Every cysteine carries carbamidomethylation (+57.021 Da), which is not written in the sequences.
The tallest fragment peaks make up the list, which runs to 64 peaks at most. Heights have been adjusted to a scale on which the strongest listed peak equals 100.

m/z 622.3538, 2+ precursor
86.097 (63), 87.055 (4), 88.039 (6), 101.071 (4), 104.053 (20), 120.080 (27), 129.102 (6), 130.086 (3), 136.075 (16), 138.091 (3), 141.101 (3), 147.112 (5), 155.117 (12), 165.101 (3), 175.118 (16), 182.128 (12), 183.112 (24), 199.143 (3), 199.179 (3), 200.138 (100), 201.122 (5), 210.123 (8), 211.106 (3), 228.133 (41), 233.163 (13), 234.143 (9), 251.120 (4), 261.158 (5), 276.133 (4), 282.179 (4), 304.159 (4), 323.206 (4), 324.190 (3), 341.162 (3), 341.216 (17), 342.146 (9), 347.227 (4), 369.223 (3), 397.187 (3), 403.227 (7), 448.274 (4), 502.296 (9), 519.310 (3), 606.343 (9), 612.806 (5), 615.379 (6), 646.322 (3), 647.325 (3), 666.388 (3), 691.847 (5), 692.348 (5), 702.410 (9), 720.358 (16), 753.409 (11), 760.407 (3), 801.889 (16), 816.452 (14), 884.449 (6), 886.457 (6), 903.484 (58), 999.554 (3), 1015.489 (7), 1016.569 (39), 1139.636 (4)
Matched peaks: y1 = 175.118, y2 = 304.159, y3 = 403.227, y4 = 502.296, y5 = 615.379, y6 = 702.410, y7 = 816.452, y8 = 903.484, y9 = 1016.569, b2 = 228.133, b3 = 341.216, y8-NH3 = 886.457, b2-H2O = 210.123, b2-NH3 = 211.106, b3-H2O = 323.206, b3-NH3 = 324.190, a1 = 87.055, a2 = 200.138, int. LS-H2O = 183.112, int. VV = 199.143, int. LS = 201.122, Imm-L/I = 86.097
Peptide call: NLLSNSLVVER
Conf.: 99%
Lower-ranked matches: none in contention
Calculated monoisotopic mass: 1242.6932 Da
Bond coverage: 9 of 10
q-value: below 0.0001
Protein: Signal transducer and activator of transcription (STAT1, A0A671XHP9)
Observed mass: 1242.693 Da
Likely co-fragmented peptide: QVMMFSATLSK [z=2] - y1 = 147.112, y2 = 234.143, y3 = 347.227, y4 = 448.274, y5 = 519.310, y6 = 606.343, y7 = 753.409, y8 = 884.449, y9 = 1015.489

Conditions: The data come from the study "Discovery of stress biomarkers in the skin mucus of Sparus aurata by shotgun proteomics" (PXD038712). Material from Sparus aurata was analysed. The sample: material: skin mucus; treatment: hypoxia. Digestion of the proteins employed trypsin. Note that the instrument was Q Exactive.